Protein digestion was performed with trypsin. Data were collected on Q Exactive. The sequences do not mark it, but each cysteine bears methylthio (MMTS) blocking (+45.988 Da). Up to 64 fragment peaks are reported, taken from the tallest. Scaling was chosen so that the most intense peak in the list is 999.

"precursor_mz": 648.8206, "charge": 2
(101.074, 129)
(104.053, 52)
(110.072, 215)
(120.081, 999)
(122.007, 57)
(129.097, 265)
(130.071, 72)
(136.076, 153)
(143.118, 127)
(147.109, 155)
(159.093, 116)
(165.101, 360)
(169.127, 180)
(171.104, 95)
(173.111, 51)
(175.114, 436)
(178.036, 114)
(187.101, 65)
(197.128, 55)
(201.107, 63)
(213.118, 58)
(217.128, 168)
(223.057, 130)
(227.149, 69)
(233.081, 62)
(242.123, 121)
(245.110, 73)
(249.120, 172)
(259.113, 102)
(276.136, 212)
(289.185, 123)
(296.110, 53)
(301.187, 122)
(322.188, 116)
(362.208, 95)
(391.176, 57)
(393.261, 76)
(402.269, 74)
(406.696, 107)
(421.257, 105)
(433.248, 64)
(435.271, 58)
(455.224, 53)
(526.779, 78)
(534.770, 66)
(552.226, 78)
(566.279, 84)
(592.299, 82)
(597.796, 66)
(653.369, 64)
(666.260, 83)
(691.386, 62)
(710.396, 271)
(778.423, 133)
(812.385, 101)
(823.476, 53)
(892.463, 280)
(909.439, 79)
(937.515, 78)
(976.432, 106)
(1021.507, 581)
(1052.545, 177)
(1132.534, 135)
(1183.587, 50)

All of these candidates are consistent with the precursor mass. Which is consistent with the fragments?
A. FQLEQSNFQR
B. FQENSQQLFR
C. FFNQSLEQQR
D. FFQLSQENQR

The answer is FQENSQQLFR, option B.

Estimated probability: 0.99
Ions assigned:
322.19,y2 +FR
435.27,y3 +L
691.39,y5 +QQ
778.42,y6 +S
892.46,y7 +N
1021.51,y8 +E
276.14,b2 +FQ
1132.53,y9-NH3
566.28,y9-H2O++
120.08,imm(F)